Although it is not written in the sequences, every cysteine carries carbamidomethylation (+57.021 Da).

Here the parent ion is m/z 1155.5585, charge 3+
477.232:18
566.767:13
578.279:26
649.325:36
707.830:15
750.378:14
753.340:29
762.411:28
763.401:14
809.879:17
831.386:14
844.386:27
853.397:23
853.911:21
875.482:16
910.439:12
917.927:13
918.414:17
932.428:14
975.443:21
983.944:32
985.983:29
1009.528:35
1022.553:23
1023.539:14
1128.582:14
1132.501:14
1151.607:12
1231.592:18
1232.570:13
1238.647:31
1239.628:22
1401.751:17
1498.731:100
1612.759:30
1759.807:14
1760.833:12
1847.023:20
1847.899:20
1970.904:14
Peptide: PSHSVDAHTAEVNCLSFNPYSEFILATGSADK [99%]
Formula: C151H226N40O52S; Bonds covered: 17 of 31; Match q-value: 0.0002; Protein match: Histone-binding protein RBBP4 (RBBP4, Q09028); Neutral mass: 3463.654 Da; Residues the ladder does not order: P1-H8, A10-E11, N13-C14, P19-Y20, G28-K32
Marked peaks:
| m/z | ion |
|---|---|
| 477.232 | y5 |
| 566.767 | b11++ |
| 578.279 | y6 |
| 649.325 | y7 |
| 753.340 | b14++ |
| 762.411 | y8 |
| 809.879 | b15++ |
| 831.386 | b8 |
| 844.386 | b16-H2O++ |
| 853.397 | b16++ |
| 875.482 | y9 |
| 917.927 | b17-H2O++ |
| 918.414 | b17-NH3++ |
| 932.428 | b9 |
| 975.443 | b18-NH3++ |
| 983.944 | b18++ |
| 1022.553 | y10 |
| 1132.501 | b11 |
| 1151.607 | y11 |
| 1231.592 | b12 |
| 1238.647 | y12 |
| 1498.731 | y14 |
| 1612.759 | y15 |

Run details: The biological material was derived from Homo sapiens. Recorded for this sample: strain: HK-2; material: cells. The peptides come from proteins digested with trypsin. Instrument: Q Exactive, HCD.